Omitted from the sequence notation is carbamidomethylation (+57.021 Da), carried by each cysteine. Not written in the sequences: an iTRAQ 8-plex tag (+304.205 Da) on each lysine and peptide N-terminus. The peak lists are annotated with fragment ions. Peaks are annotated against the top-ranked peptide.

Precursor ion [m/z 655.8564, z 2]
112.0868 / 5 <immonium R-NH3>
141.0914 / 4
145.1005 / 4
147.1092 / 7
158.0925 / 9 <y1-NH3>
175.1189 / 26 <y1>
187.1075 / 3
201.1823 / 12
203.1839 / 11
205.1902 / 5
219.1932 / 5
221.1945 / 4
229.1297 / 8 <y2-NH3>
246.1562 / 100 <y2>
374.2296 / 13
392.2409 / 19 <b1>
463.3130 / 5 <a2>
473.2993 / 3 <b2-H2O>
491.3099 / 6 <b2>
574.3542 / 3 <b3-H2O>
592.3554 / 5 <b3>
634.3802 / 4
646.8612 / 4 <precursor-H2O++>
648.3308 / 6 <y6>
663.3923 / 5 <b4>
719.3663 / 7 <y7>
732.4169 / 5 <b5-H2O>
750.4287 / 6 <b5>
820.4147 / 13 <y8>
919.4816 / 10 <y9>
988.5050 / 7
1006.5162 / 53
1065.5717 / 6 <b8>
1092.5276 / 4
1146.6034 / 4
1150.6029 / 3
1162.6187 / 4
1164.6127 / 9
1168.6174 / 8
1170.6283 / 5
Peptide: SVTASLSDAR
Confidence: 0.90
Other possibilities: -
Chemical formula: C47[13C]7H95N16[15N]O20
Calculated monoisotopic mass: 1309.7144 Da
Mass error: -12.4 ppm
Share of listed intensity explained: 60%
Backbone bonds with an ion: 7 of 9
Precursor neutral mass: 1309.698 Da
Order not shown by the fragments: L6-D8

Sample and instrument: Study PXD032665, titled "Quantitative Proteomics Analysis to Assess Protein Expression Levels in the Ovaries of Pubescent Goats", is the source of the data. Organism: Capra hircus. Proteins were proteolysed with trypsin. Measurements were performed with Q Exactive HF as the instrument.